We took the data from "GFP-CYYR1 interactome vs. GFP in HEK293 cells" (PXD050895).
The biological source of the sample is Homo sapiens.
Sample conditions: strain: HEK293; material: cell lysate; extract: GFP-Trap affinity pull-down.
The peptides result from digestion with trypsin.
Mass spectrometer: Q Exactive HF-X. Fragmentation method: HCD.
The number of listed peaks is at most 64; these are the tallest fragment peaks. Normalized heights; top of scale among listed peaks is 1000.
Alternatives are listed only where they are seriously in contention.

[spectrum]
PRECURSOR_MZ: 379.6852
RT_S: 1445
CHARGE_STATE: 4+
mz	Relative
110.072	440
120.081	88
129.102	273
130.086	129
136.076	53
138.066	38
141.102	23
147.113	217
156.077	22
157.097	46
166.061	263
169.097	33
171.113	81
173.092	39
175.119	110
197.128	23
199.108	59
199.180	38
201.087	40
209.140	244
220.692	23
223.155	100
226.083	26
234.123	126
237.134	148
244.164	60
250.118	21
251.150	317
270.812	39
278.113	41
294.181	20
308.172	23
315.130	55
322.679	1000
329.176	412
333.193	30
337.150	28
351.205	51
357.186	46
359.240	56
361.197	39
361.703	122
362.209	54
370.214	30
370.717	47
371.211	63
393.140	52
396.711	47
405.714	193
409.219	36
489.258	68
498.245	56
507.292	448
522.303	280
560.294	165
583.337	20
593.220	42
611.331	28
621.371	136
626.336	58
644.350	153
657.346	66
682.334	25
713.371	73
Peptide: AENYDIPSADRHK
Confidence in the match: secure
Mods: none
Theoretical neutral mass: 1514.7114 Da
Error: +0.2 ppm
Matched intensity: 25%
Bond coverage: 7 of 12
Protein match: Ubiquitin-like modifier-activating enzyme 1 (UBA1, P22314)
Species: Homo sapiens
Observed mass: 1514.712 Da
Residues whose order the peaks leave open: A1-E2, Y4-D5, A9-H12
Ion assignments: 110.072 (imm(H)), 129.102 (y1-H2O), 147.113 (y1), 405.714 (y7++), 130.086 (y1-NH3), 713.371 (y6), 626.336 (y5), 315.130 (b3), 136.076 (imm(Y)), 393.140 (internal NYD), 396.711 (y7-H2O++), 357.186 (y6++), 593.220 (b5), 201.087 (b2), 270.812 (y7+++), 173.092 (a2)
Probably mixed in: IHGVGFK/2 at m/z 379.22, with 251.150 (b2), 294.181 (y2), 308.172 (b3), 351.205 (y3), 507.292 (y5), 611.331 (b6), 644.350 (y6)